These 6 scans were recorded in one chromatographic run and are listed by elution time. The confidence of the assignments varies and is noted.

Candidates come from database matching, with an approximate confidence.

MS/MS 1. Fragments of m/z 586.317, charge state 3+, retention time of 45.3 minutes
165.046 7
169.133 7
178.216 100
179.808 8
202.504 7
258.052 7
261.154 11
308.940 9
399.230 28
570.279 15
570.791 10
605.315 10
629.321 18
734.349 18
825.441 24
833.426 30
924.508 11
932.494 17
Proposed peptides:
  KEK[GG]EPVVVETVEEK | 0.50
  K[GG]EKEPVVVETVEEK | 0.40
Peaks accounted for (best match):
605.315 → y5
734.349 → y6
833.426 → y7
932.494 → y8
629.321 → b4
825.441 → b6
924.508 → b7

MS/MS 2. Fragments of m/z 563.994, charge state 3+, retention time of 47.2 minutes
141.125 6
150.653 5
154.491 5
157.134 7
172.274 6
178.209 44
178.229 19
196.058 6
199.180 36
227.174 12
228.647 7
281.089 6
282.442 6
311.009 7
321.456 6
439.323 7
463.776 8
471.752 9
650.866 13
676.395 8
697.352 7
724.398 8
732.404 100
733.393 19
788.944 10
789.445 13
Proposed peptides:
  LLYNRPGTVSSLK[GG]K | 0.70
  LLYNRPGTVSSLKK[GG] | 0.20
Peaks accounted for (best match):
676.395 → y5
650.866 → y11^2
732.404 → y12^2
788.944 → y13^2
227.174 → b2
199.180 → a2
789.445 → y13^2 iso1

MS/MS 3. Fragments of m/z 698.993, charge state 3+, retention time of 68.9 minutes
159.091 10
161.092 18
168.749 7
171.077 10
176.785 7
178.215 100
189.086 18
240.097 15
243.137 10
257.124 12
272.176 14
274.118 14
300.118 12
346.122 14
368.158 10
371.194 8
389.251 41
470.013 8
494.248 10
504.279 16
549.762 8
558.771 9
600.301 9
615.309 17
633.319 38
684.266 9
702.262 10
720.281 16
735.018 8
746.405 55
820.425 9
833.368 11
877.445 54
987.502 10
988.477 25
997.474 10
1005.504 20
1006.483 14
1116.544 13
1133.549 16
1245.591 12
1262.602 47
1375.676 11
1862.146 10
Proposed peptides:
  TSEESWIEQQMLEDK[GG]K | 0.99
Monoisotopic mass: 2093.9575 Da
Matched intensity: 71%
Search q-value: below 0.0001
Peaks accounted for:
389.251 → y2
504.279 → y3
633.319 → y4
746.405 → y5
877.445 → y6
1005.504 → y7
1133.549 → y8
1262.602 → y9
1375.676 → y10
997.474 → y15^2
189.086 → b2
720.281 → b6
833.368 → b7
615.309 → y4-H2O
987.502 → y7-H2O
988.477 → y7-NH3
494.248 → y7-H2O^2
1116.544 → y8-NH3
558.771 → y8-NH3^2
1245.591 → y9-NH3
171.077 → b2-H2O
300.118 → b3-H2O
702.262 → b6-H2O
161.092 → a2
257.124 → internal QQ
274.118 → internal SW
346.122 → internal SEE
371.194 → internal IEQ
600.301 → internal LEDK[GG]
159.091 → immonium W

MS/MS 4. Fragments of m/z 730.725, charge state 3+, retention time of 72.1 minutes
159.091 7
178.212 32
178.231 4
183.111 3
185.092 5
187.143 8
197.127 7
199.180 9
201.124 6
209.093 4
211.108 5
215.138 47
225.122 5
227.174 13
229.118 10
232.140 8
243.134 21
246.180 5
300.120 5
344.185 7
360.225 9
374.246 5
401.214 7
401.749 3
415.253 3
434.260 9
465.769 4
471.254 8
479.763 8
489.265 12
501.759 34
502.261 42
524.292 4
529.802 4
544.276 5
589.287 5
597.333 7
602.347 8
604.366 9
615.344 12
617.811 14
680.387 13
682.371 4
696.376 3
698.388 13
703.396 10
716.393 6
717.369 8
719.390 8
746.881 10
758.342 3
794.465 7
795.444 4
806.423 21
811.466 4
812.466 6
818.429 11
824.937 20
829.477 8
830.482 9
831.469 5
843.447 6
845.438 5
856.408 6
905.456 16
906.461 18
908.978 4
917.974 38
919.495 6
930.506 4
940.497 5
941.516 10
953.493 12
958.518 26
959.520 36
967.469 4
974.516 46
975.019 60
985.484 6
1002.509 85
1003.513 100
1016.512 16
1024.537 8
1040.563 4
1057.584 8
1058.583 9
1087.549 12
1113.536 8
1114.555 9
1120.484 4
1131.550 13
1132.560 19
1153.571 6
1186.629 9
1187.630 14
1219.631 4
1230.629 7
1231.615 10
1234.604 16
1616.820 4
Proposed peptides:
  EILWRPK[GG]EAFSDGITSVK | 0.99
Monoisotopic mass: 2189.1481 Da
Matched intensity: 28%
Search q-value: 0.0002
Peaks accounted for:
246.180 → y2
434.260 → y4
604.366 → y6
719.390 → y7
806.423 → y8
953.493 → y9
1024.537 → y10
1153.571 → y11
746.881 → y13^2
824.937 → y14^2
917.974 → y15^2
974.516 → y16^2
243.134 → b2
795.444 → b6
908.978 → y15-H2O^2
225.122 → b2-H2O
680.387 → b5-H2O
215.138 → a2
159.091 → immonium W
975.019 → y16^2 iso1

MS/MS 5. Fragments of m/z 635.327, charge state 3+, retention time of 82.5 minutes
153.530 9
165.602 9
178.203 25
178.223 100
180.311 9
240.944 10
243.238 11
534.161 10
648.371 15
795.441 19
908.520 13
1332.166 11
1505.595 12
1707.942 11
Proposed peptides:
  MSQMYEIILFTASK[GG]K | 0.55
Peaks accounted for:
648.371 → y5
795.441 → y6
908.520 → y7

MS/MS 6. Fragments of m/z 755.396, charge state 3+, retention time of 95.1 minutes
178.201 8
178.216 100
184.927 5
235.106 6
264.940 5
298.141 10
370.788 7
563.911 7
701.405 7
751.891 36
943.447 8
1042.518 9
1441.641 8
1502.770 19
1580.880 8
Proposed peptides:
  DTVYAVIPAEK[GG]FDLIWNR | 0.60
Peaks accounted for:
701.405 → y5
1502.770 → y11
751.891 → y11^2
298.141 → b3-H2O

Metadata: Organism(s): Homo sapiens. Experimental condition: strain: HEK293T; material: cells; genotype: mysterin RZ finger mutant (H4509A) overexpression; extract: K-ε-GG ubiquitin remnant peptide enrichment. Cleaved with trypsin. Run on Orbitrap Fusion Lumos, fragmented with HCD.